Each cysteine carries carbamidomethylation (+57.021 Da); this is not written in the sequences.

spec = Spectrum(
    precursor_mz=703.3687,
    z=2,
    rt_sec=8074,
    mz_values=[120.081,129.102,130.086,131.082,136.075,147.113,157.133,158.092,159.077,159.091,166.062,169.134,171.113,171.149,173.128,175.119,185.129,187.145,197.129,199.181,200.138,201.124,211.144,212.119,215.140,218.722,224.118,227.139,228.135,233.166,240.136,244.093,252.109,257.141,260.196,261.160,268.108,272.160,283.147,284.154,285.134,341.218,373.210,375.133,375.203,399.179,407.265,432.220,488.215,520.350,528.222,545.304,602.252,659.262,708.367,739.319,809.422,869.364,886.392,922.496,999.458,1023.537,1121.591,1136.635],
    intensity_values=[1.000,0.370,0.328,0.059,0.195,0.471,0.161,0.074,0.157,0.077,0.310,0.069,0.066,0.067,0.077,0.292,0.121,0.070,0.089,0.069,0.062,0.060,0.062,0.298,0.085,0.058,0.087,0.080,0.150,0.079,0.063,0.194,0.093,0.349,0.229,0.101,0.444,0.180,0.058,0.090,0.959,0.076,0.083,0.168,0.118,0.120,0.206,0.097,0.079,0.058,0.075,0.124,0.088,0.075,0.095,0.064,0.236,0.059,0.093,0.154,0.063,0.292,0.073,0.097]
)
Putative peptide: FHNEMLNLFLK - 99%
Chemical formula: C66H100N16O16S
Calculated monoisotopic mass: 1404.7224 Da
Matched intensity: 47%
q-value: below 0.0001
Organism: Proteus mirabilis
Measured neutral mass: 1404.723 Da
Residues whose order the peaks leave open: F1-H2, L6-N7
Assigned peaks: 120.08 imm(F), 285.13 b2, 147.11 y1, 129.10 y1-H2O, 257.14 a2, 130.09 y1-NH3, 260.20 y2, 407.27 y3, 375.13 internal-NEM, 399.18 b3, 375.20 internal-NLF, 886.39 b7, 488.22 internal-NEML, 341.22 internal-LNL, 659.26 b5, 528.22 b4, 1121.59 y9, 999.46 b8, 869.36 b7-NH3, 520.35 y4

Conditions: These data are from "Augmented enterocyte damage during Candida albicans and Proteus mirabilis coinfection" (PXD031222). Species in the dataset: Candida albicans and Proteus mirabilis HI4320. The sample: strain: HI4320; medium: KBM cell culture medium; treatment: none (unconditioned medium); time: 5 h. Cleaved with trypsin. Recorded on Q Exactive HF.